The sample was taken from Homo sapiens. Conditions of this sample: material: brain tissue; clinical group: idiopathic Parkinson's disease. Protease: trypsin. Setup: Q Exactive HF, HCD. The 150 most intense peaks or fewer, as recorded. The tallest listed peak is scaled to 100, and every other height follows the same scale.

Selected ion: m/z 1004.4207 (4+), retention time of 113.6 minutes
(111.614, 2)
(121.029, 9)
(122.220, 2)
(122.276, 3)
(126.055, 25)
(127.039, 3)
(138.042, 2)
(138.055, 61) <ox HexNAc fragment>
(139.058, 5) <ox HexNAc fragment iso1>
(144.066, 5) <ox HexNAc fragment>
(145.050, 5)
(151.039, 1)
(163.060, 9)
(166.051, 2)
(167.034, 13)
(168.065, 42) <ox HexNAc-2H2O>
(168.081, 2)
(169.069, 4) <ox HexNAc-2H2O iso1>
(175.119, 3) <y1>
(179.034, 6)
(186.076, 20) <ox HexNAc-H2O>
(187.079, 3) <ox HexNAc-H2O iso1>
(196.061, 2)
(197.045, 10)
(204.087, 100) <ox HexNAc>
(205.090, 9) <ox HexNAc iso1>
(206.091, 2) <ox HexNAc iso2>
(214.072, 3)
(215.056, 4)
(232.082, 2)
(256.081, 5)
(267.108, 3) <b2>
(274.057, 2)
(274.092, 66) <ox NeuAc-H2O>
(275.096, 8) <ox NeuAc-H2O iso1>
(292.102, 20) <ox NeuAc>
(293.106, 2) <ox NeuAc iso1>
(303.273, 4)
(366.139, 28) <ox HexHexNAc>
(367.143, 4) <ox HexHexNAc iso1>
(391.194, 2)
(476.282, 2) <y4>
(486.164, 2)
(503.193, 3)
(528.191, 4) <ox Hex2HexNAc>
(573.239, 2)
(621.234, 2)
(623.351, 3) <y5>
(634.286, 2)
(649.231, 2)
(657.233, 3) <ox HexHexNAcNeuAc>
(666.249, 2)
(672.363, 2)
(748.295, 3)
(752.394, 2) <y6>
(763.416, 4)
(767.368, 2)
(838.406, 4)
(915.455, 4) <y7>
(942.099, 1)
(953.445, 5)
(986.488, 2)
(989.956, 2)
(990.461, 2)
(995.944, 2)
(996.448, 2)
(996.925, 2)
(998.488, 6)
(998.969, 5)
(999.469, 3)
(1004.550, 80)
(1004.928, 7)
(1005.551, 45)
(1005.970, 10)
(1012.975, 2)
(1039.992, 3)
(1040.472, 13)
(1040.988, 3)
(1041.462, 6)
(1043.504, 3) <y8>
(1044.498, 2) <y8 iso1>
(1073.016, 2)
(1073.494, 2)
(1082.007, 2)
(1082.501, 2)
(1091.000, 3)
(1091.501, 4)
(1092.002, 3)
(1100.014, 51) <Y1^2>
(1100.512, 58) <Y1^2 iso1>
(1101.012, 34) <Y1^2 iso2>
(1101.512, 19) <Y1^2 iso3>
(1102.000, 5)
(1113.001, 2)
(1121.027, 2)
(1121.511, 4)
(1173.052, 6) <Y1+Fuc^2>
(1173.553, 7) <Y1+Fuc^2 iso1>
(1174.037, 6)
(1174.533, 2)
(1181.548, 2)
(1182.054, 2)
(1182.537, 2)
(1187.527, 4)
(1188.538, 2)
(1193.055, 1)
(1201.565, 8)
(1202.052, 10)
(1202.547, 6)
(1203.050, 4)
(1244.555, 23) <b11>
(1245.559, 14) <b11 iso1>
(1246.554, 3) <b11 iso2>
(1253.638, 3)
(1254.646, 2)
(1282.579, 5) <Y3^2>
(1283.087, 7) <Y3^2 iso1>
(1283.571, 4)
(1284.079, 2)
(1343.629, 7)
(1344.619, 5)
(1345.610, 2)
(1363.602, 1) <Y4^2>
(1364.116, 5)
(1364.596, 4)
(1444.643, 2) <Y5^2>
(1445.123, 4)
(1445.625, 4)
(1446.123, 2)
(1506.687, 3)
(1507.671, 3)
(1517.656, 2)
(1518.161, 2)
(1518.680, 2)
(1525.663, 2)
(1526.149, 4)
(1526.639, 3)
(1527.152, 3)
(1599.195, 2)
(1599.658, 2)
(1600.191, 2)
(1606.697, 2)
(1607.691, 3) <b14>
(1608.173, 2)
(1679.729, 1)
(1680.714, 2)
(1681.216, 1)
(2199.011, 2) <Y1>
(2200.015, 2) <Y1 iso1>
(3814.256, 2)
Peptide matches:
- HEN[+2018.7084]TSSSPIQYEFSLTR, probability 90%
Mods: an N-glycan of composition HexNAc3Hex6Fuc1NeuAc1 on N3
Precursor error: +3.0 ppm
Bonds covered: 8 of 16
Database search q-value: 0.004
Protein match: Thy-1 membrane glycoprotein (THY1, P04216)
Location: 40-56
Measured neutral mass: 4013.654 Da